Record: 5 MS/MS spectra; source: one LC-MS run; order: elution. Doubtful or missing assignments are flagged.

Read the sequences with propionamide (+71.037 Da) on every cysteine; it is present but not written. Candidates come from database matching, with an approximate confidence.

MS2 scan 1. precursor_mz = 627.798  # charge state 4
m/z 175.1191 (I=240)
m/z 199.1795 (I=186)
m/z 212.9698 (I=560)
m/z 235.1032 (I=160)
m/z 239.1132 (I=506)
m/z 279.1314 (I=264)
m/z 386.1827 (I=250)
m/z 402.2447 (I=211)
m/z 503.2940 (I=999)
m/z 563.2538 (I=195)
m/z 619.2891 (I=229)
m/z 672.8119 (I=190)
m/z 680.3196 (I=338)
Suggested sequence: THFSGDVQRFNSANDDNVTQVR picked at isotope +1
Reliability: possible
Labelled peaks:
m/z 175.1191 (I=240) "y1+"
m/z 199.1795 (I=186) "?"
m/z 212.9698 (I=560) "?"
m/z 235.1032 (I=160) "?"
m/z 239.1132 (I=506) "b2+"
m/z 279.1314 (I=264) "?"
m/z 386.1827 (I=250) "b3+"
m/z 402.2447 (I=211) "y3+"
m/z 503.2940 (I=999) "y4+"
m/z 563.2538 (I=195) "?"
m/z 619.2891 (I=229) "?"
m/z 672.8119 (I=190) "?"
m/z 680.3196 (I=338) "?"

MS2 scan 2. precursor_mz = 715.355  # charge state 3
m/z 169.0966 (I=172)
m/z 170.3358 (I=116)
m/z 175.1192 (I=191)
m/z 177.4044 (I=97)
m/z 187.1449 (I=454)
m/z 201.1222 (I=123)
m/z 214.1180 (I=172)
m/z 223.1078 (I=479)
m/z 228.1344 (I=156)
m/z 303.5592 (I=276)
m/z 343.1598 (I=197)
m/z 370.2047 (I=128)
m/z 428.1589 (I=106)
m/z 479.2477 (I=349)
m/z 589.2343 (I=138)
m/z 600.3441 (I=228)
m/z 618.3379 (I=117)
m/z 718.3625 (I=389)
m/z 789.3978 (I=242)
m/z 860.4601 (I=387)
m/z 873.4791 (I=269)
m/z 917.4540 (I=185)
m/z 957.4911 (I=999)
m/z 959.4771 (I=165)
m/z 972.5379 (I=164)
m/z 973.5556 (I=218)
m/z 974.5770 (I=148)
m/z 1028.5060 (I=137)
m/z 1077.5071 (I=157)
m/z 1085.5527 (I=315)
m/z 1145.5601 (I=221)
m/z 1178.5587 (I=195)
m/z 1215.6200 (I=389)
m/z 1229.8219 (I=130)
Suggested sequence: SNCNVGVVNVGAPAAGMNAAVR picked at isotope +2
Reliability: likely
Other contenders: SNCNVGVVN[Deamidated]VGAPAAGMNAAVR picked at isotope +1 [unlikely]
The 1 Da shift has two readings: isotope or deamidation.
Labelled peaks (top candidate):
m/z 169.0966 (I=172) "?"
m/z 170.3358 (I=116) "?"
m/z 175.1192 (I=191) "y1+"
m/z 177.4044 (I=97) "?"
m/z 187.1449 (I=454) "?"
m/z 201.1222 (I=123) "?"
m/z 214.1180 (I=172) "?"
m/z 223.1078 (I=479) "?"
m/z 228.1344 (I=156) "int. VGA"
m/z 303.5592 (I=276) "?"
m/z 343.1598 (I=197) "?"
m/z 370.2047 (I=128) "int. NVGV"
m/z 428.1589 (I=106) "?"
m/z 479.2477 (I=349) "y10++"
m/z 589.2343 (I=138) "b5+"
m/z 600.3441 (I=228) "?"
m/z 618.3379 (I=117) "?"
m/z 718.3625 (I=389) "y7+"
m/z 789.3978 (I=242) "y8+"
m/z 860.4601 (I=387) "?"
m/z 873.4791 (I=269) "?"
m/z 917.4540 (I=185) "?"
m/z 957.4911 (I=999) "y10+"
m/z 959.4771 (I=165) "?"
m/z 972.5379 (I=164) "?"
m/z 973.5556 (I=218) "?"
m/z 974.5770 (I=148) "?"
m/z 1028.5060 (I=137) "y11+"
m/z 1077.5071 (I=157) "?"
m/z 1085.5527 (I=315) "y12+"
m/z 1145.5601 (I=221) "?"
m/z 1178.5587 (I=195) "?"
m/z 1215.6200 (I=389) "?"
m/z 1229.8219 (I=130) "?"

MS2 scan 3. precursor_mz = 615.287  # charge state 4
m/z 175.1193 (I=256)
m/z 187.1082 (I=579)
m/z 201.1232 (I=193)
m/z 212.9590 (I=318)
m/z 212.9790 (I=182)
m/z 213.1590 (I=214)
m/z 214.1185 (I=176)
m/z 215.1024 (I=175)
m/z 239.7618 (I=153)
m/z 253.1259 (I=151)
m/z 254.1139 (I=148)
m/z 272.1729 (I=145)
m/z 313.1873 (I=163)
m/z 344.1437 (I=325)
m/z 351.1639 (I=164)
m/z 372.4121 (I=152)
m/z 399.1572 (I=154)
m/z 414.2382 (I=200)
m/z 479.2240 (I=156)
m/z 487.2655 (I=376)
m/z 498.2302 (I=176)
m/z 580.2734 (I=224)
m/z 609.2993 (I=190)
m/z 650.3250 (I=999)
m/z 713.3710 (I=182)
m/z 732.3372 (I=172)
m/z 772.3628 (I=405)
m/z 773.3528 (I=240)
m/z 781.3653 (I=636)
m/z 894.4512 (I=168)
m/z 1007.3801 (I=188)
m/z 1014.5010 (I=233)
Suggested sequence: SVGQYDNHGSFGELALMYNTPR picked at isotope +2
Reliability: likely
Other contenders: SVGQYDN[Deamidated]HGSFGELALMYNTPR picked at isotope +1 [unlikely]
The 1 Da shift has two readings: isotope or deamidation.
Labelled peaks (top candidate):
m/z 175.1193 (I=256) "y1+"
m/z 187.1082 (I=579) "b2+"
m/z 201.1232 (I=193) "?"
m/z 212.9590 (I=318) "?"
m/z 212.9790 (I=182) "?"
m/z 213.1590 (I=214) "?"
m/z 214.1185 (I=176) "?"
m/z 215.1024 (I=175) "?"
m/z 239.7618 (I=153) "?"
m/z 253.1259 (I=151) "?"
m/z 254.1139 (I=148) "?"
m/z 272.1729 (I=145) "y2+"
m/z 313.1873 (I=163) "?"
m/z 344.1437 (I=325) "?"
m/z 351.1639 (I=164) "?"
m/z 372.4121 (I=152) "?"
m/z 399.1572 (I=154) "?"
m/z 414.2382 (I=200) "?"
m/z 479.2240 (I=156) "?"
m/z 487.2655 (I=376) "y4+"
m/z 498.2302 (I=176) "?"
m/z 580.2734 (I=224) "?"
m/z 609.2993 (I=190) "?"
m/z 650.3250 (I=999) "y5+"
m/z 713.3710 (I=182) "?"
m/z 732.3372 (I=172) "?"
m/z 772.3628 (I=405) "?"
m/z 773.3528 (I=240) "?"
m/z 781.3653 (I=636) "y6+"
m/z 894.4512 (I=168) "y7+"
m/z 1007.3801 (I=188) "?"
m/z 1014.5010 (I=233) "?"

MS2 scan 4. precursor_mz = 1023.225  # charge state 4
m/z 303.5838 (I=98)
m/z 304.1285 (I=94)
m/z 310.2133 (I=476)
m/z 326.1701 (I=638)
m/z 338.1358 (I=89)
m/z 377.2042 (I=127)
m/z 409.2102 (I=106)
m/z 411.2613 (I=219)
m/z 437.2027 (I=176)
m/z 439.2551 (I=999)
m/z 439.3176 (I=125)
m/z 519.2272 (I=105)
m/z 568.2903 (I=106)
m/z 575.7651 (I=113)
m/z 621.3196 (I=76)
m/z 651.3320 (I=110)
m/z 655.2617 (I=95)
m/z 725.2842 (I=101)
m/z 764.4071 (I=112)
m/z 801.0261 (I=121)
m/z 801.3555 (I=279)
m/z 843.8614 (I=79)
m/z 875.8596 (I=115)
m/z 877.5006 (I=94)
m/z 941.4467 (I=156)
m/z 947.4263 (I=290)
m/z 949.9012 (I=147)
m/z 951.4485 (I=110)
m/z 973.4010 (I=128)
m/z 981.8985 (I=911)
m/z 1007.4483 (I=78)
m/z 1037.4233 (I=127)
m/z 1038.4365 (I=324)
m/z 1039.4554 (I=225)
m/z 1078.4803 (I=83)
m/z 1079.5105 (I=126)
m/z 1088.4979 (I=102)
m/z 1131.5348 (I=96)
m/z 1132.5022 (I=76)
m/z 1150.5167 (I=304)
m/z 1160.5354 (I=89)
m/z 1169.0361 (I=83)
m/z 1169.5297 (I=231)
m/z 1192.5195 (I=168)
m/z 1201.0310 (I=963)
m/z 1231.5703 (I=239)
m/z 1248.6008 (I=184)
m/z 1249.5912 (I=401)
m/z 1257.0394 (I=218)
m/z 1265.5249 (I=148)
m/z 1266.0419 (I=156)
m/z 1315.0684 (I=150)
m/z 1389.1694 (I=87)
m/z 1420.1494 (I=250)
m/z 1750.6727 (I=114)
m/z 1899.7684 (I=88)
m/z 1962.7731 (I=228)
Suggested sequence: YASICQQN[Deamidated]GLVPIVEPEVIPDGSHDM[Oxidation]EHCQYVTEK picked at isotope +2
Reliability: likely
Other contenders: YASICQ[Deamidated]QNGLVPIVEPEVIPDGSHDM[Oxidation]EHCQYVTEK picked at isotope +2 [unlikely]; YASICQQ[Deamidated]NGLVPIVEPEVIPDGSHDM[Oxidation]EHCQYVTEK picked at isotope +2 [unlikely]
Labelled peaks (top candidate):
m/z 303.5838 (I=98) "?"
m/z 304.1285 (I=94) "b3-H2O+"
m/z 310.2133 (I=476) "int. LVP"
m/z 326.1701 (I=638) "int. VEP"
m/z 338.1358 (I=89) "?"
m/z 377.2042 (I=127) "y3+"
m/z 409.2102 (I=106) "?"
m/z 411.2613 (I=219) "?"
m/z 437.2027 (I=176) "?"
m/z 439.2551 (I=999) "int. PIVE"
m/z 439.3176 (I=125) "?"
m/z 519.2272 (I=105) "?"
m/z 568.2903 (I=106) "?"
m/z 575.7651 (I=113) "?"
m/z 621.3196 (I=76) "y5-H2O+"
m/z 651.3320 (I=110) "int. PEVIPD"
m/z 655.2617 (I=95) "?"
m/z 725.2842 (I=101) "?"
m/z 764.4071 (I=112) "?"
m/z 801.0261 (I=121) "y20+++"
m/z 801.3555 (I=279) "y20+++ iso1"
m/z 843.8614 (I=79) "y14-CH4SO++"
m/z 875.8596 (I=115) "y14++"
m/z 877.5006 (I=94) "?"
m/z 941.4467 (I=156) "y7+"
m/z 947.4263 (I=290) "?"
m/z 949.9012 (I=147) "y16-CH4SO++"
m/z 951.4485 (I=110) "?"
m/z 973.4010 (I=128) "y16-NH3++"
m/z 981.8985 (I=911) "y16++"
m/z 1007.4483 (I=78) "?"
m/z 1037.4233 (I=127) "b9+"
m/z 1038.4365 (I=324) "y17++"
m/z 1039.4554 (I=225) "?"
m/z 1078.4803 (I=83) "y8+"
m/z 1079.5105 (I=126) "?"
m/z 1088.4979 (I=102) "?"
m/z 1131.5348 (I=96) "?"
m/z 1132.5022 (I=76) "b10-H2O+"
m/z 1150.5167 (I=304) "b10+"
m/z 1160.5354 (I=89) "y30+++"
m/z 1169.0361 (I=83) "?"
m/z 1169.5297 (I=231) "?"
m/z 1192.5195 (I=168) "y20-NH3++"
m/z 1201.0310 (I=963) "y20++"
m/z 1231.5703 (I=239) "b11-H2O+"
m/z 1248.6008 (I=184) "?"
m/z 1249.5912 (I=401) "b11+"
m/z 1257.0394 (I=218) "y21-NH3++"
m/z 1265.5249 (I=148) "y21++"
m/z 1266.0419 (I=156) "?"
m/z 1315.0684 (I=150) "y22++"
m/z 1389.1694 (I=87) "?"
m/z 1420.1494 (I=250) "y24++"
m/z 1750.6727 (I=114) "?"
m/z 1899.7684 (I=88) "?"
m/z 1962.7731 (I=228) "y16+"

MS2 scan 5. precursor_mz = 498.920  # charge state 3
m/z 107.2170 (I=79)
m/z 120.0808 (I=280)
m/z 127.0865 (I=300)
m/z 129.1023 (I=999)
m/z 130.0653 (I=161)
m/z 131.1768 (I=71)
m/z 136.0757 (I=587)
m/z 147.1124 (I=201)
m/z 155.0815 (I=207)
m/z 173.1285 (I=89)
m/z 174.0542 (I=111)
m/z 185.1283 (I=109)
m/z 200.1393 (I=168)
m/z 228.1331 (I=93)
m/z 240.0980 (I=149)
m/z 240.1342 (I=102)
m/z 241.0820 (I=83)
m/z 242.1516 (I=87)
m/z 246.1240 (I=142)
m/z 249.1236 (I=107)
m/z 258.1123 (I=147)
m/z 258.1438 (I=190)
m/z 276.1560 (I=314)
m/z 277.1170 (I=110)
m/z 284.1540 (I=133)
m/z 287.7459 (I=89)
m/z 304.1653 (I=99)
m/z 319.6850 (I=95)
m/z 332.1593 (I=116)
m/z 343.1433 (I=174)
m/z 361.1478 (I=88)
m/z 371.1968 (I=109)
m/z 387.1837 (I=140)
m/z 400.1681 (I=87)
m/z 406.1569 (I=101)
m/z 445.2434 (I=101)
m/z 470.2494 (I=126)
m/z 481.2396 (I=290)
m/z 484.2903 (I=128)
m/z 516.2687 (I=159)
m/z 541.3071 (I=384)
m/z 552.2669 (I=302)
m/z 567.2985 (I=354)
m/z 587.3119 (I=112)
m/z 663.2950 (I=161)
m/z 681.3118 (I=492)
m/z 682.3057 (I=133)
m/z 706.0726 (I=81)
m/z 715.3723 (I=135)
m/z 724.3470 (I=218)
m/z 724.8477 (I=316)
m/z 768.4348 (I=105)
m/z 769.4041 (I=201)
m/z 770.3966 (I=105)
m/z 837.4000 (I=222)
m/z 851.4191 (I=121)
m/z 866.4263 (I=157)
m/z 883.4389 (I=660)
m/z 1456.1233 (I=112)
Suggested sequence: W[Dioxidation]LLAAAGVEFEEK
Reliability: probable
Labelled peaks:
m/z 107.2170 (I=79) "?"
m/z 120.0808 (I=280) "F immonium"
m/z 127.0865 (I=300) "?"
m/z 129.1023 (I=999) "y1-H2O+"
m/z 130.0653 (I=161) "?"
m/z 131.1768 (I=71) "?"
m/z 136.0757 (I=587) "?"
m/z 147.1124 (I=201) "y1+"
m/z 155.0815 (I=207) "?"
m/z 173.1285 (I=89) "?"
m/z 174.0542 (I=111) "?"
m/z 185.1283 (I=109) "?"
m/z 200.1393 (I=168) "?"
m/z 228.1331 (I=93) "int. AGV"
m/z 240.0980 (I=149) "?"
m/z 240.1342 (I=102) "?"
m/z 241.0820 (I=83) "?"
m/z 242.1516 (I=87) "?"
m/z 246.1240 (I=142) "?"
m/z 249.1236 (I=107) "?"
m/z 258.1123 (I=147) "?"
m/z 258.1438 (I=190) "y2-H2O+"
m/z 276.1560 (I=314) "y2+"
m/z 277.1170 (I=110) "?"
m/z 284.1540 (I=133) "?"
m/z 287.7459 (I=89) "?"
m/z 304.1653 (I=99) "a2+"
m/z 319.6850 (I=95) "?"
m/z 332.1593 (I=116) "b2+"
m/z 343.1433 (I=174) "?"
m/z 361.1478 (I=88) "?"
m/z 371.1968 (I=109) "?"
m/z 387.1837 (I=140) "y3-H2O+"
m/z 400.1681 (I=87) "?"
m/z 406.1569 (I=101) "int. EFE"
m/z 445.2434 (I=101) "b3+"
m/z 470.2494 (I=126) "?"
m/z 481.2396 (I=290) "y9-H2O++"
m/z 484.2903 (I=128) "?"
m/z 516.2687 (I=159) "?"
m/z 541.3071 (I=384) "?"
m/z 552.2669 (I=302) "y4+"
m/z 567.2985 (I=354) "?"
m/z 587.3119 (I=112) "b5+"
m/z 663.2950 (I=161) "y5-H2O+"
m/z 681.3118 (I=492) "y5+"
m/z 682.3057 (I=133) "?"
m/z 706.0726 (I=81) "?"
m/z 715.3723 (I=135) "b7+"
m/z 724.3470 (I=218) "?"
m/z 724.8477 (I=316) "?"
m/z 768.4348 (I=105) "?"
m/z 769.4041 (I=201) "?"
m/z 770.3966 (I=105) "?"
m/z 837.4000 (I=222) "y7+"
m/z 851.4191 (I=121) "?"
m/z 866.4263 (I=157) "?"
m/z 883.4389 (I=660) "?"
m/z 1456.1233 (I=112) "?"

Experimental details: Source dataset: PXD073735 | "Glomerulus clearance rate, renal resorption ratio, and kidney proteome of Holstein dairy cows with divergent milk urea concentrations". Source organism: Bos taurus. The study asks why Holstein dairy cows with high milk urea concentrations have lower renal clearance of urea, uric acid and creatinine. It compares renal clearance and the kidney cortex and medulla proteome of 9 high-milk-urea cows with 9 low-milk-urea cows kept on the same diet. Sample details: strain: German Holstein; material: kidney cortex and medulla; medium: total mixed ration, 15% crude protein. Cleavage enzyme: trypsin. MS/MS acquired on Q Exactive HF.